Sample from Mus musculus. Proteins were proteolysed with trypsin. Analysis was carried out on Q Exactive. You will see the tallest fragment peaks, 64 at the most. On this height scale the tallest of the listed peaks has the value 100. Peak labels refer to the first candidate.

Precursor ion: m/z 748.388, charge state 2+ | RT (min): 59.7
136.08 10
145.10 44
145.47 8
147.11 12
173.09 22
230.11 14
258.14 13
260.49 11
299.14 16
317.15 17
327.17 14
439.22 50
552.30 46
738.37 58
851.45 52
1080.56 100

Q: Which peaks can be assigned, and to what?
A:
136.08	imm. Y
145.10	a2
147.11	y1
173.09	b2
230.11	internal TQ
258.14	y2-18
299.14	b4-18
317.15	b4
439.22	y3
552.30	y4
738.37	y6
851.45	y7
1080.56	y9

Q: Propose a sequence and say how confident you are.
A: TASGVTQLADIYEK
Estimated probability: 0.98

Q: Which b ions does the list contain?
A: b2 and b4.

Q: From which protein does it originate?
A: Voltage-dependent calcium channel subunit alpha-2/delta-1 (Cacna2d1, O08532), residues 50 to 63.

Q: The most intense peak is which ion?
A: m/z 1080.56: y9, the last 9 residues (TQLADIYEK), charge 1+.

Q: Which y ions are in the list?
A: y1, y3, y4, y6, y7 and y9.